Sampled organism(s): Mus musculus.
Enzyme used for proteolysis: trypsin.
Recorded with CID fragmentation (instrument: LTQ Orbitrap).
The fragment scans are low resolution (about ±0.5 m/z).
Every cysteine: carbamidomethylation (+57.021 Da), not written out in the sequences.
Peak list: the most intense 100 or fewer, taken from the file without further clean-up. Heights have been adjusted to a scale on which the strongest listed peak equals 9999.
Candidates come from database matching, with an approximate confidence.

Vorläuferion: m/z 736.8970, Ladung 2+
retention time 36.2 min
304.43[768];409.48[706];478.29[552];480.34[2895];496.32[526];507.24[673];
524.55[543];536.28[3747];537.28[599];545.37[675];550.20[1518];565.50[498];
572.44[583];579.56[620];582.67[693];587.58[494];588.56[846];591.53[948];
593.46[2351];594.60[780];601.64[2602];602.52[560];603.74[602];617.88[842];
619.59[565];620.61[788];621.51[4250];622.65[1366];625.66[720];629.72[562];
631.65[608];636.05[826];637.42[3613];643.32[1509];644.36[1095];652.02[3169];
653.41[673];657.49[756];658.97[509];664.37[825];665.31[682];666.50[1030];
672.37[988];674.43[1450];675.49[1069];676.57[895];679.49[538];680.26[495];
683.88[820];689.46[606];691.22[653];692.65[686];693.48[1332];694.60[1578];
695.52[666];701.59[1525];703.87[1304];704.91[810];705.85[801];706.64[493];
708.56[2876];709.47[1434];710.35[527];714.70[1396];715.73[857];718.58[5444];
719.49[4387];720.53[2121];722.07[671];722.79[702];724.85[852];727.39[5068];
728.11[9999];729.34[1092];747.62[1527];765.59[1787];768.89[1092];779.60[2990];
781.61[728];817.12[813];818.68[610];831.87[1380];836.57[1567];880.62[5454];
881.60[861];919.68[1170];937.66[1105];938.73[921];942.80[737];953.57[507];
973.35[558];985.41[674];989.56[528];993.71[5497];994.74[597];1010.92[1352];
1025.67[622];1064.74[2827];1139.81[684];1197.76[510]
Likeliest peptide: AVTHALTAATPYTR, probability 99%
Elemental formula: C65H105N19O20; Calculated monoisotopic mass: 1471.7783 Da; Precursor mass error: +0.8 ppm; Cleavages seen: 11 of 13; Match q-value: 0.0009; Source protein: D-beta-hydroxybutyrate dehydrogenase, mitochondrial (Bdh1, Q80XN0); Position in protein: 301-314; Measured neutral mass: 1471.779 Da
Annotated peaks: y4 at 536.28, y5 at 637.42, y6 at 708.56, y7 at 779.60, y8 at 880.62, y9 at 993.71, y10 at 1064.74, y11++ at 601.64, y12++ at 652.02, y13++ at 701.59, b4 at 409.48, b5 at 480.34, b6 at 593.46, b7 at 694.60, b8 at 765.59, b9 at 836.57, b10 at 937.66, b12 at 1197.76, b8-H2O at 747.62, b9-H2O at 818.68, b10-H2O at 919.68, a6 at 565.50, a7 at 666.50, precursor-H2O++ at 728.11, y4 13C at 537.28, b6 13C at 594.60, b7 13C at 695.52, y6 13C at 709.47, y8 13C at 881.60, y9 13C at 994.74